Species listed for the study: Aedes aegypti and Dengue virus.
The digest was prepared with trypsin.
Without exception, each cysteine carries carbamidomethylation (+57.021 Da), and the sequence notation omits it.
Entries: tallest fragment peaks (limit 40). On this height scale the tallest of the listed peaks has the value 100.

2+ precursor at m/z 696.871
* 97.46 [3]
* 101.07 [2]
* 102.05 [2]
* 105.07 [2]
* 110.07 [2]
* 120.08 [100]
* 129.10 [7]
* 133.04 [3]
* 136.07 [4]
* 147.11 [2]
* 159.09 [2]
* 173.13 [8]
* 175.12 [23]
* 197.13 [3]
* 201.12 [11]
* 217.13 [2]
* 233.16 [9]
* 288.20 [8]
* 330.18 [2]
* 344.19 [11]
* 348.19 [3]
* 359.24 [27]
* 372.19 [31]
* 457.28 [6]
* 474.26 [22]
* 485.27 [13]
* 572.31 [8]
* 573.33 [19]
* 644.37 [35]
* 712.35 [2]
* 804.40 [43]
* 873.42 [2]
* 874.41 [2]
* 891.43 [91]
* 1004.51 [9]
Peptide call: QLFLSCAVDAIR [very high, 99%]
Calculated monoisotopic mass: 1391.7231 Da
Explained intensity: 89%
Cleavages seen: 9 of 11
Order taken from the database: Q1-F3
Annotation:
* 97.46 [3] ?
* 101.07 [2] a1
* 102.05 [2] ?
* 105.07 [2] ?
* 110.07 [2] ?
* 120.08 [100] immonium F
* 129.10 [7] ?
* 133.04 [3] immonium C(cam)
* 136.07 [4] ?
* 147.11 [2] ?
* 159.09 [2] ?
* 173.13 [8] internal LS-CO
* 175.12 [23] y1
* 197.13 [3] ?
* 201.12 [11] internal LS
* 217.13 [2] ?
* 233.16 [9] ?
* 288.20 [8] y2
* 330.18 [2] internal FLS-H2O
* 344.19 [11] ?
* 348.19 [3] internal FLS
* 359.24 [27] y3
* 372.19 [31] b3-NH3
* 457.28 [6] ?
* 474.26 [22] y4
* 485.27 [13] b4-NH3
* 572.31 [8] b5-NH3
* 573.33 [19] y5
* 644.37 [35] y6
* 712.35 [2] ?
* 804.40 [43] y7
* 873.42 [2] y8-H2O
* 874.41 [2] y8-NH3
* 891.43 [91] y8
* 1004.51 [9] y9